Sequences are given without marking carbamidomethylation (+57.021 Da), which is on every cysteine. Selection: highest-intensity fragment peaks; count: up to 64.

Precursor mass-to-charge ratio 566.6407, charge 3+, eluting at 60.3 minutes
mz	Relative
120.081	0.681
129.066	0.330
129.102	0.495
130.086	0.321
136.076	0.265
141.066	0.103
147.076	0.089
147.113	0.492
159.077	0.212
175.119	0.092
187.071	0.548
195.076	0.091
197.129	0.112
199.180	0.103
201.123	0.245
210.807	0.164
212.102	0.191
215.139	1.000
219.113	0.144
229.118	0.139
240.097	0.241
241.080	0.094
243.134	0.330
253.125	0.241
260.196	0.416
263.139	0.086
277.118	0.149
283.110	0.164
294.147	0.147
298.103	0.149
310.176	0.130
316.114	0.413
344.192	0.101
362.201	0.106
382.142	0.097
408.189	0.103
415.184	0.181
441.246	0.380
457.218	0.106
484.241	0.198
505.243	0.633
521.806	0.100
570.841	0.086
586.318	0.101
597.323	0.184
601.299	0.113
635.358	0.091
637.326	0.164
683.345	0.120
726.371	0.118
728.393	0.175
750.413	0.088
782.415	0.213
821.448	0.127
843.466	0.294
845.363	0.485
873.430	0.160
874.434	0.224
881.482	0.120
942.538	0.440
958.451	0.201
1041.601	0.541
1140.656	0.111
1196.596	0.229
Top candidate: LEGEEVVVTRPNDLK (0.99)
Precursor mass error: +0.4 ppm | Explained intensity: 37% | Cleavages seen: 9 of 14 | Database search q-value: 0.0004 | Observed mass: 1696.900 Da | Order not fixed by the main ion series: L1-E2, G3-E4, T9-R10, P11-D13
Peaks accounted for: 147.113: y1; 260.196: y2; 586.318: y5; 843.466: y7; 942.538: y8; 1041.601: y9; 570.841: y10^2+; 635.358: y11^2+; 728.393: y13^2+; 243.134: b2; 129.102: y1-H2O; 130.086: y1-NH3; 215.139: a2; 298.103: EGE-H2O internal; 316.114: EGE internal; 415.184: GEEV internal

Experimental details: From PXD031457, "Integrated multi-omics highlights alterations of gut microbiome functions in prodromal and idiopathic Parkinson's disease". Experimental condition: organism: human gut metagenome; material: feces. Proteins were cut into peptides with trypsin. Spectrometer: Q Exactive HF.